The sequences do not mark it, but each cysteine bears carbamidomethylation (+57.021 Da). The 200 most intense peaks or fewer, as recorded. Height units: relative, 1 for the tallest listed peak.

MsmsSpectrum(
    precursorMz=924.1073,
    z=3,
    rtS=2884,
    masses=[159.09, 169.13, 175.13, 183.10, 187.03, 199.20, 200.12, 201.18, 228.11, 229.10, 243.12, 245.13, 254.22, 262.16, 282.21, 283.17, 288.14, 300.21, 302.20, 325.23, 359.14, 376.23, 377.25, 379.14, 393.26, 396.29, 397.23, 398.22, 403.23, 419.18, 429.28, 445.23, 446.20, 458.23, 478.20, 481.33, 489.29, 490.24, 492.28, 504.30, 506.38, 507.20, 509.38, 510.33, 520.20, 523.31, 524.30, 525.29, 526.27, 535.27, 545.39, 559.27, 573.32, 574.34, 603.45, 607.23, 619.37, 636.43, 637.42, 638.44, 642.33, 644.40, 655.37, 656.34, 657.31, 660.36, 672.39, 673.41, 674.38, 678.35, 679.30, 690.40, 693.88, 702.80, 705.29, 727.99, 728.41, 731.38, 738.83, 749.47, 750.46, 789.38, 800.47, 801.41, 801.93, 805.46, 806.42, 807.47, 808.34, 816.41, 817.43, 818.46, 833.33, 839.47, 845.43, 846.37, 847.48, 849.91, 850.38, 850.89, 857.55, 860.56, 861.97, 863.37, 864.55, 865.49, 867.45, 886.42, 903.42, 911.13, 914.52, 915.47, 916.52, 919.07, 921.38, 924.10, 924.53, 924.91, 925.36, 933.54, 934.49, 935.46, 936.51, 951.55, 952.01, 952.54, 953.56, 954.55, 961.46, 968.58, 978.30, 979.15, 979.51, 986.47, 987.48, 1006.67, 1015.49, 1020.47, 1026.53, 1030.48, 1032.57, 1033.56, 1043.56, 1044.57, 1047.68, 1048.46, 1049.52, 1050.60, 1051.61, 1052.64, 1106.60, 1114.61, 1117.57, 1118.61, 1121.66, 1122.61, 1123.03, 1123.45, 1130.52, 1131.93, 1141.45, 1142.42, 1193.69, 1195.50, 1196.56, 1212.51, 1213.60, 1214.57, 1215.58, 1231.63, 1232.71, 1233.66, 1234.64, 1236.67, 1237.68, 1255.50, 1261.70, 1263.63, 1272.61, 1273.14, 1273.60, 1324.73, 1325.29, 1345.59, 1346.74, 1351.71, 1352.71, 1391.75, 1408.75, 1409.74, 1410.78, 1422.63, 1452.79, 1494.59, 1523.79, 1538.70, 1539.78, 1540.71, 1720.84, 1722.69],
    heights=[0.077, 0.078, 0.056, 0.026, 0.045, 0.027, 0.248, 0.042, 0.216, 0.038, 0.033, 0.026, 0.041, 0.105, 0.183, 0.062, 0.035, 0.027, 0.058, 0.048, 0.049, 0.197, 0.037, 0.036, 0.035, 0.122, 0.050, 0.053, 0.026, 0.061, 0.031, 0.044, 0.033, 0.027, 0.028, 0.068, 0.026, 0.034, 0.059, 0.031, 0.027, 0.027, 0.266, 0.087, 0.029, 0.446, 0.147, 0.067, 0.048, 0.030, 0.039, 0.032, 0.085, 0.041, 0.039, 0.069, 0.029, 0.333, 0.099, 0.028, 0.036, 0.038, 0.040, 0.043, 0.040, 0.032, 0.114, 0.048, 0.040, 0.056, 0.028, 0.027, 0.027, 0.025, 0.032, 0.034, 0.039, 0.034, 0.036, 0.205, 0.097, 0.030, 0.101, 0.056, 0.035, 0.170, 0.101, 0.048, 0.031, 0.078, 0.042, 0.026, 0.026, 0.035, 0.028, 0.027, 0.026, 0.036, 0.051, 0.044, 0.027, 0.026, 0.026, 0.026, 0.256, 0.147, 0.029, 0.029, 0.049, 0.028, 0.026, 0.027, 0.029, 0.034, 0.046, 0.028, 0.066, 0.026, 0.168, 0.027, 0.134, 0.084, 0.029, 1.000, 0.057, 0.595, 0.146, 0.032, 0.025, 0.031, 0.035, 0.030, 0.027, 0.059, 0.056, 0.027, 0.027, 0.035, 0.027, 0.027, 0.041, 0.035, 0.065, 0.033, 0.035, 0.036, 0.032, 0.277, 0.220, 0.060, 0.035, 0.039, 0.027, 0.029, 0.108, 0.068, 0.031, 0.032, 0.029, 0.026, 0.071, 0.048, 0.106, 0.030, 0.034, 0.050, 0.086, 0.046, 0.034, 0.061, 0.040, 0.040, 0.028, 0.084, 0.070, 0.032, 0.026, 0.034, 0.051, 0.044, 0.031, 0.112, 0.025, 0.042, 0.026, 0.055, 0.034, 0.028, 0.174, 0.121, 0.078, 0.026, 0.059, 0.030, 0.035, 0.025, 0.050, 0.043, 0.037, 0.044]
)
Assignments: y1 = 175.13, y2 = 262.16, y3 = 376.23, y4 = 523.31, y5 = 636.43, y6 = 749.47, y7 = 864.55, y8 = 951.55, y9 = 1050.60, y10 = 1121.66, y11 = 1236.67, y12 = 1351.71, y13 = 1408.75, y14 = 1539.78, b2 = 228.11, b3 = 325.23, b4 = 396.29, b5 = 509.38, b6 = 672.39, b7 = 800.47, b8 = 857.55, b9 = 914.52, b10 = 1043.56, b11 = 1130.52, b12 = 1231.63, b17 = 1720.84, y8-H2O = 933.54, y8-NH3 = 934.49, b12-H2O = 1213.60, a2 = 200.12, y3 isotope = 377.25, b5 isotope = 510.33, y4 isotope = 524.30, y5 isotope = 637.42, b6 isotope = 673.41, y6 isotope = 750.46, b7 isotope = 801.41, y7 isotope = 865.49, y8-NH3 isotope = 935.46, b10 isotope = 1044.57, y9 isotope = 1051.61, y10 isotope = 1122.61, b12 isotope = 1232.71, y11 isotope = 1237.68, y12 isotope = 1352.71, y13 isotope = 1409.74, y14 isotope = 1540.71
Proposed peptides:
#1 NLPAIYQGGESTMGDDAVSDLLFNSR [0.99]
PTMs: none; Chemical formula: C118H184N32O43S; Calculated monoisotopic mass: 2769.2916 Da; Bond coverage: 24 of 25; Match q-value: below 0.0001; Source protein: Glyceraldehyde-3-phosphate dehydrogenase (NAD(P)(+)) (Phosphorylating) (Nmar_0831, A9A5L6); Protein's organism: Nitrosopumilus maritimus; Neutral mass: 2769.300 Da

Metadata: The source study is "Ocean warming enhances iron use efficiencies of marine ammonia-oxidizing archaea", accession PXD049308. The origin of the sample is Nitrosopumilus maritimus SCM1. The sample: strain: SCM1; material: whole cells; medium: trace metal clean medium with 1 mM ammonia. The digesting enzyme was trypsin. Acquired on Orbitrap Fusion. Fragment tolerance: 0.5 m/z.